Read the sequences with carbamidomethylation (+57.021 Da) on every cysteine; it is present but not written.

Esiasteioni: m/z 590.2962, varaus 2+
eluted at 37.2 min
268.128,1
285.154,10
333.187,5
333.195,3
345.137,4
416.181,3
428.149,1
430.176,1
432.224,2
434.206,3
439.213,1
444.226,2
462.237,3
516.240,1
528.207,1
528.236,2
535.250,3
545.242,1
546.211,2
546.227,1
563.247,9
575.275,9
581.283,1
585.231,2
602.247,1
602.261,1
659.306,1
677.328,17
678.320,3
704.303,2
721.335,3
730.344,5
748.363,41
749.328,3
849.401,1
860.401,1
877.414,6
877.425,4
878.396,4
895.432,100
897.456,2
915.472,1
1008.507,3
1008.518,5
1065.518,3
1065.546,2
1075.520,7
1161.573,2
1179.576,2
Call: NGIFATNEWK
Confidence: near certain
Mods: none; Elemental formula: C54H78N14O16; Calculated mass: 1178.5720 Da; Mass error: +4.9 ppm; Intensity explained: 72%; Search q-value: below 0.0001; Neutral mass: 1178.578 Da
Peak assignments:
  268.128 b(3)-NH3
  285.154 b(3)
  333.195 y(2)
  416.181 int(ATNE)
  430.176 int(NEW)
  432.224 b(4)
  434.206 int(FATN)
  439.213 y(7)-H2O++
  444.226 y(3)-H2O
  462.237 y(3)
  581.283 p-H2O++
  659.306 y(5)-H2O
  677.328 y(5)
  730.344 y(6)-H2O
  748.363 y(6)
  877.425 y(7)-H2O
  878.396 y(7)-NH3
  895.432 y(7)
  1008.518 y(8)
  1065.546 y(9)
  1179.576 p

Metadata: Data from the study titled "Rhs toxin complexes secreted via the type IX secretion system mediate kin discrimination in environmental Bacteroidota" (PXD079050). The sample material stems from Chryseobacterium nematophagum. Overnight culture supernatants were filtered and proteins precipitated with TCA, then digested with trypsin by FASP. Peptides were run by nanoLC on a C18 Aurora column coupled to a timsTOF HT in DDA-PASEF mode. Sample details: material: culture supernatant (secreted proteins); genotype: wild type; time: overnight culture; extract: TCA precipitation. Proteolysis was carried out with trypsin. Spectra from timsTOF HT.